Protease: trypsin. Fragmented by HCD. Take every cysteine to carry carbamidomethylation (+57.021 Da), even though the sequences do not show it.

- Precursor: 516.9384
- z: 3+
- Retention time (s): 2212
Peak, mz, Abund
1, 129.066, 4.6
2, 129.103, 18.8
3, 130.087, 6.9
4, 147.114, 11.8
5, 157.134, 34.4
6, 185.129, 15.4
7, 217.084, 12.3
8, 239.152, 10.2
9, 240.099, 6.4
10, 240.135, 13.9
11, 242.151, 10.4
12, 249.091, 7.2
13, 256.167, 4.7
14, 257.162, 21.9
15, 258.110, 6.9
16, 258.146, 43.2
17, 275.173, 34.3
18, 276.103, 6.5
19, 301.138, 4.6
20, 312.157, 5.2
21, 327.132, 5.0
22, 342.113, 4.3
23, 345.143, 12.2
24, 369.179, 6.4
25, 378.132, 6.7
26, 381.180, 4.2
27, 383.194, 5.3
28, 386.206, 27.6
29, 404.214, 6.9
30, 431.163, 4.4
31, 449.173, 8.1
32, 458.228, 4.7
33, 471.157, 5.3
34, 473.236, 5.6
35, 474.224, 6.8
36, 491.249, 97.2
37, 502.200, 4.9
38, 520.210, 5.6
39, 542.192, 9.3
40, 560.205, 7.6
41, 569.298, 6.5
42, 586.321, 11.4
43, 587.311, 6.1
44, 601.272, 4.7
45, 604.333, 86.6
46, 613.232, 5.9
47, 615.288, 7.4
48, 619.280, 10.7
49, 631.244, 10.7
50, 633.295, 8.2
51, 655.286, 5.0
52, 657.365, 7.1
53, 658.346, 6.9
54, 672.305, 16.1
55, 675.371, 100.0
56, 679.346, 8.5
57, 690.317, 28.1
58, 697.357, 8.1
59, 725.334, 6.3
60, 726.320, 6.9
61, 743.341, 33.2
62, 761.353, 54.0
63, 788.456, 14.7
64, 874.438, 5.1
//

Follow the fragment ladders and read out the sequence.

With m/z 516.9384 and charge 3+, the precursor has a neutral mass of 1547.793 Da.

Start at 19.018 (water plus a proton) and follow the y series from the C-terminus:
y1 147.114: +128.096 = K
y2 275.173: +128.059 = Q
y3 404.214: +129.041 = E
y4 491.249: +87.035 = S
y5 604.333: +113.084 = L/I
y6 675.371: +71.038 = A
y7 788.456: +113.085 = L/I
The last y ion falls 760.34 short of MH+, which corresponds to a gap (residues unknown)

b series read N-terminus first; origin at a proton (1.007):
b2 242.151: +241.144 = possibly L/I + Q (order not shown)
b(n) 619.280: +377.129 = a gap (residues unknown)
b(n) 690.317: +71.037 = A
b(n) 761.353: +71.036 = A
b(n) 874.438: +113.085 = L/I

These singly charged ions give only part of the sequence: [gap 241.144][gap 377.129]AALALSEQK. Mass does not tell L from I, so L stands for either.

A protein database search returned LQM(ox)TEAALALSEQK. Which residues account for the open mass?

241.144 Da is LQ, whose residues add up to 241.143.
377.129 Da is M(ox)TE, whose residues add up to 377.126.
Its calculated mass is 1547.787 Da, and the precursor gives 1547.793.

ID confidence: confident
Interpreted peaks: 675.371 = y6, 491.249 = y4, 604.333 = y5, 761.353 = b7, 258.146 = y2-17, 157.134 = internal-AL-28, 275.173 = y2, 743.341 = b7-18, 690.317 = b6, 386.206 = y3-18, 257.162 = y2-18, 129.103 = y1-18, 672.305 = b6-18, 185.129 = internal-AL, 788.456 = y7, 217.084 = internal-SE, 345.143 = internal-SEQ, 147.114 = y1, 586.321 = y5-18, 619.280 = b5, 242.151 = b2, 449.173 = internal-M(ox)TEA, 697.357 = b7-64, 249.091 = internal-M(ox)T, 657.365 = y6-18, 404.214 = y3, 658.346 = y6-17, 130.087 = y1-17, 258.110 = internal-EQ, 474.224 = y4-17, 378.132 = internal-M(ox)TE, 276.103 = internal-QM(ox), 240.099 = internal-EQ-18, 587.311 = y5-17, 473.236 = y4-18, 874.438 = b8, 327.132 = internal-SEQ-18, 256.167 = internal-AAL, 601.272 = b5-18, 458.228 = internal-LSEQ